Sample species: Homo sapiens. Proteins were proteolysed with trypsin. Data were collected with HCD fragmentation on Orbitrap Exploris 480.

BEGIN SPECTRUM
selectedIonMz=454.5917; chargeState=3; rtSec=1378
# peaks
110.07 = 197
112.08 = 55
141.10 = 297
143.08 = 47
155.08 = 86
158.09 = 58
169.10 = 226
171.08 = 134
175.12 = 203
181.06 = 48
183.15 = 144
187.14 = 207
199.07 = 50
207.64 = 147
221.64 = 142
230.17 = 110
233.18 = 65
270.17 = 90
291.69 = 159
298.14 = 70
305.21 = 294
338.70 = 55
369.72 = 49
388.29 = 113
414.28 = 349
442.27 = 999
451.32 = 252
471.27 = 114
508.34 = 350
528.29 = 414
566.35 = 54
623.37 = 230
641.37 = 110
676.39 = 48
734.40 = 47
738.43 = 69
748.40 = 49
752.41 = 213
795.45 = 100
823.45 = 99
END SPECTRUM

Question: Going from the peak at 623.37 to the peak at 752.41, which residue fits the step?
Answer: The difference is 129.04, which corresponds to glutamate (E), residue mass 129.04.

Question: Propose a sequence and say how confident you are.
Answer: (+304.21)-HPAEN(+0.98)GK(+304.21)
Est. probability: 99%
Alternatives: none close

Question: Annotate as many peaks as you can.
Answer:
442.27 → b(1)
508.34 → y(2)
414.28 → a(1)
141.10 → int PA-28
305.21 → intact tag
451.32 → y(1)
623.37 → y(3)
169.10 → int PA
752.41 → y(4)
110.07 → H immonium
221.64 → b(1)(2+)
823.45 → y(5)
270.17 → b(2)(2+)
298.14 → int PAE
734.40 → y(4)-18

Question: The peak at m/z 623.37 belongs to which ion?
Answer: The ion y(3) accounts for m/z 623.37: the last 3 residues (NGK), charge 1+.

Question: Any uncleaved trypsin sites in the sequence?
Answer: Zero.

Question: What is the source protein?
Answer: Beta-2-microglobulin (B2M, P61769), residues 33 to 39.